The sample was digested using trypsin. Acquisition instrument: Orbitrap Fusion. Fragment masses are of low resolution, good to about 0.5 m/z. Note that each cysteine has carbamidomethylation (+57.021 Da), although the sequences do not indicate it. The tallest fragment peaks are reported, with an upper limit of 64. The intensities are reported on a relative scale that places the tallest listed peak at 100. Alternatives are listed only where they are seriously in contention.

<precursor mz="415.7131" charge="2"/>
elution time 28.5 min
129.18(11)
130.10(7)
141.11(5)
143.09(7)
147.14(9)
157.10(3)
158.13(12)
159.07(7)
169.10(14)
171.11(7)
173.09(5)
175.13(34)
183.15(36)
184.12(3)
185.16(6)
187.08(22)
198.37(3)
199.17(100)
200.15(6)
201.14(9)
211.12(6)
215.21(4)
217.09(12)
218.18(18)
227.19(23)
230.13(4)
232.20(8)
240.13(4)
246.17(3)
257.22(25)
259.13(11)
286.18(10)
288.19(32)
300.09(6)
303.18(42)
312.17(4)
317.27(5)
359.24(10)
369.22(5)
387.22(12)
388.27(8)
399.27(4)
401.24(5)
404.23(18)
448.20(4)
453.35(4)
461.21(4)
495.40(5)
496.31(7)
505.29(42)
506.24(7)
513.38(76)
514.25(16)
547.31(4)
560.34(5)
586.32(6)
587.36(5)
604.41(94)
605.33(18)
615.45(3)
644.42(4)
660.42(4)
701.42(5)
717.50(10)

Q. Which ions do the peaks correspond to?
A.
y1 175.13
y2 246.17
y3 303.18
y5 513.38
y5²⁺ 257.22
y6 644.42
y7 701.42
b2 187.08
y1-H2O 157.10
y1-NH3 158.13
y3-NH3 286.18
y4-NH3 399.27
y5-NH3 496.31
b2-H2O 169.10
b3-H2O 300.09
a4 387.22
y5 iso1 514.25

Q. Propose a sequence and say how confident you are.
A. EGMPIGAR (confidence 99%)

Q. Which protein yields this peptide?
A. Large ribosomal subunit protein uL5 (rplE, A0QSG1), residues 88 to 95.